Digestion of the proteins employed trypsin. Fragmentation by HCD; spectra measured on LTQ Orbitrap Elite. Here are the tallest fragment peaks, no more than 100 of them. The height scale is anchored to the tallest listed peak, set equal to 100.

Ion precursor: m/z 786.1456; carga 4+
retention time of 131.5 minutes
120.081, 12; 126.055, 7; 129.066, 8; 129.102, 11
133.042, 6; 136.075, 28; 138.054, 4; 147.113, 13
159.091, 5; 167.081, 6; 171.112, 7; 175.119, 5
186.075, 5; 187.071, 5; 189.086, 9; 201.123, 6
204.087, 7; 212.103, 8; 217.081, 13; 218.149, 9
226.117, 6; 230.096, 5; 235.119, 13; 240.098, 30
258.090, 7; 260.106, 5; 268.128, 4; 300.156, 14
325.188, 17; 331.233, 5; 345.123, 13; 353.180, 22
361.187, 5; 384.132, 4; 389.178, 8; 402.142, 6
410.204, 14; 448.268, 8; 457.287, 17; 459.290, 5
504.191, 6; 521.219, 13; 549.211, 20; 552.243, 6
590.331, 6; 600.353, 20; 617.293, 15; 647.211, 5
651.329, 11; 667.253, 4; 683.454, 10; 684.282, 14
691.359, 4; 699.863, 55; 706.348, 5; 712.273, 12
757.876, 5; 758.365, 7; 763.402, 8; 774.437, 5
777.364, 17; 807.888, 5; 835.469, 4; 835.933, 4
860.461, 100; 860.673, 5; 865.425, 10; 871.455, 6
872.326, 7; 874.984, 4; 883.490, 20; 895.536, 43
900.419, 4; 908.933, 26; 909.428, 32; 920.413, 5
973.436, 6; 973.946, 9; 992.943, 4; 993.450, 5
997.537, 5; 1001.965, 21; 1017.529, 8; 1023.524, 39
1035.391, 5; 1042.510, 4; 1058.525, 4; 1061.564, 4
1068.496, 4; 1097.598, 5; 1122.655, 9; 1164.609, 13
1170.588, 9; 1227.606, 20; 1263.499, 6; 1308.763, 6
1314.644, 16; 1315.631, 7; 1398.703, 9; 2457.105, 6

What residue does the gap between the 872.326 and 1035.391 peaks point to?
Taking the difference yields 163.065, in agreement with tyrosine (Y), residue mass 163.063.

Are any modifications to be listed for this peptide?
Nope.

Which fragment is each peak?
129.102 [y1-H2O]; 136.075 [imm. Y]; 147.113 [y1]; 189.086 [a2]; 217.081 [b2]; 448.268 [y8²⁺]; 457.287 [y4]; 647.211 [b6]; 683.454 [y6]; 699.863 [y26⁴⁺]; 872.326 [b8]; 874.984 [y17-NH3²⁺]; 883.490 [y17²⁺]; 895.536 [y8]; 997.537 [y19²⁺]; 1035.391 [b9]; 1122.655 [y10]; 1263.499 [b11]; 1308.763 [y12]; 1398.703 [y26²⁺]

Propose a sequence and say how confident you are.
{"SEEGDEPQYLDLPSTATSVNIPDLLPGRK": "99%"}